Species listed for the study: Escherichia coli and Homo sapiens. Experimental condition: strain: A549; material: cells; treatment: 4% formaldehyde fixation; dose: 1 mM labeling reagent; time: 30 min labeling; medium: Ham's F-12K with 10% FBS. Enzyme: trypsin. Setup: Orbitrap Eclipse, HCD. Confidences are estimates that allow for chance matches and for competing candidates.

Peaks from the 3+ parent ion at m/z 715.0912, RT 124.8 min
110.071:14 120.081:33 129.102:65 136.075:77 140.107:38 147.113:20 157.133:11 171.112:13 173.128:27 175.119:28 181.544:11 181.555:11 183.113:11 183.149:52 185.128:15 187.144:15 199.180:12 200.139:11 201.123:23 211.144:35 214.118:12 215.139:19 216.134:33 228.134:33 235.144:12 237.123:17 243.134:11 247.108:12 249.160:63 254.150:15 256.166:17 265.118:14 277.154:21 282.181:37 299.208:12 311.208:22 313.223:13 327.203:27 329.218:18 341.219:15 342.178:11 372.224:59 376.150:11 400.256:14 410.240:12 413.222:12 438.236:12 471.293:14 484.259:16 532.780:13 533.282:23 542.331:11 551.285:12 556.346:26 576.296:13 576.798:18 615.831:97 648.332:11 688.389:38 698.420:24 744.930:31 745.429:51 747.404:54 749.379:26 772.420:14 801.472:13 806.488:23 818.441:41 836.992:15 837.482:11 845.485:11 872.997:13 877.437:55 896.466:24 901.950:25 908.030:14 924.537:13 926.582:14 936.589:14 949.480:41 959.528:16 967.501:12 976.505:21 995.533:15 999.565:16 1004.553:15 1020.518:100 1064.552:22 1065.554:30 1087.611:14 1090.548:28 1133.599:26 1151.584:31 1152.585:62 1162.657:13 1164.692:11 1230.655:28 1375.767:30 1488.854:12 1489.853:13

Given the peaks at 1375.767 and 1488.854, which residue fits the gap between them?
Delta = 113.087; match: leucine or isoleucine (L/I) (residue mass 113.084).

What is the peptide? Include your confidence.
SKLAAAILGGVDQIHIK[+56.0262]PGAK, probable

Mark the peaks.
129.102 y1-18 | 372.224 y4 | 745.429 y14^2 13C | 688.389 y13^2 | 216.134 b2 | 744.930 y14^2 | 1375.767 y13 | 556.346 y5 | 201.123 y2-17 | 806.488 y7 | 311.208 b3-18 | 147.113 y1 | 329.218 b3 | 836.992 y16^2 | 400.256 b4 | 110.071 Imm-H | 471.293 b5 | 908.030 y18^2 | 801.472 y15^2 | 1162.657 y10 | 1489.853 y14 13C | 1488.854 y14 | 542.331 b6 | 200.139 y2-18

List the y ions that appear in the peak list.
y1, y4, y5, y7, y10, y13, y14, y15, y16 and y18.

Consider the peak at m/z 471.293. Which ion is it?
m/z 471.293 is labelled b5, which refers to the first 5 residues (SKLAA), charge 1+.